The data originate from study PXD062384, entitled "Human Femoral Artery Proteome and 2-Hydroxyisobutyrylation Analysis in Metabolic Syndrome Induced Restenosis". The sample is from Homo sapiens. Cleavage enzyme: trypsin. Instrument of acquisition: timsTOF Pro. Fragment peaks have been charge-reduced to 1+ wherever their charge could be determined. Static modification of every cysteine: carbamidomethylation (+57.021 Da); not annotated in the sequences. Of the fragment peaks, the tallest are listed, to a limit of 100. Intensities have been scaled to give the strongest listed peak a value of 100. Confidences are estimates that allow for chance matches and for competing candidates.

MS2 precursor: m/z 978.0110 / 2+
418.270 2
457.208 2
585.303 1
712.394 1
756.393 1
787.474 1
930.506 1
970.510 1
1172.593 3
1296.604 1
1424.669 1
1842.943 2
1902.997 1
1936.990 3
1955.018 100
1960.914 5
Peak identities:
mz,ion
1955.018,parent
457.208,b4
418.270,y4
1424.669,b13
1296.604,b12
787.474,y7
712.394,y13-H2O++
Ranked matches:
1) GRDQGPNVCALQQILGTK (90%)
PTMs: only the fixed ones | Formula: C81H139N27O27S | Calculated mass: 1954.0054 Da | Error: +1.0 ppm | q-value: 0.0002 | Source protein: Periostin (POSTN, Q15063) | Species: Homo sapiens | Observed mass: 1954.007 Da